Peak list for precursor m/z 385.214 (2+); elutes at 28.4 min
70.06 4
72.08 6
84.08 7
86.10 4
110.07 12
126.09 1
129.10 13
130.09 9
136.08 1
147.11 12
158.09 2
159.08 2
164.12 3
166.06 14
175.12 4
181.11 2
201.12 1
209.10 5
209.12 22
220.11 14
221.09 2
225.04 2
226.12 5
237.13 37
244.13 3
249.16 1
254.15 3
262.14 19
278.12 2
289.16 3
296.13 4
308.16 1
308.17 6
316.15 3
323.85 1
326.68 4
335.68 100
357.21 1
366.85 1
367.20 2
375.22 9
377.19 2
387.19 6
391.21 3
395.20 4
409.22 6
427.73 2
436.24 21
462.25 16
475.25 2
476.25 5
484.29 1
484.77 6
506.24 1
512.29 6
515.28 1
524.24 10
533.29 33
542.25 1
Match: VHASLDK
Assignment confidence: 99%
Intensity explained: 69% | Observed mass: 768.413 Da | Specificity: one end was not made by the enzyme
Marked peaks:
mz,ion
72.08,V immonium
84.08,K-17 immonium
86.10,L/I immonium
110.07,H immonium
129.10,y1-18
130.09,y1-17
147.11,y1
159.08,int(AS)
181.11,int(HA-28)
201.12,int(SL)
209.10,int(HA)
237.13,b2
244.13,y2-18
262.14,y2
278.12,int(HAS-18)
296.13,int(HAS)
308.17,b3
316.15,int(SLD)
326.68,y6-18^2
335.68,y6^2
357.21,y3-18
375.22,y3
377.19,b4-18
387.19,int(ASLD)
395.20,b4
409.22,int(HASL)
462.25,y4
515.28,y5-18
533.29,y5

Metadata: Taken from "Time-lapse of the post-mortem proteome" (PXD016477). The sample is from Mus musculus. The sample: strain: CBB6F1; material: mandible (dentary); genotype: wild type; treatment: post-mortem at 21 °C; time: 24 h post-mortem. The peptides come from proteins digested with trypsin. Acquisition was done on Q Exactive.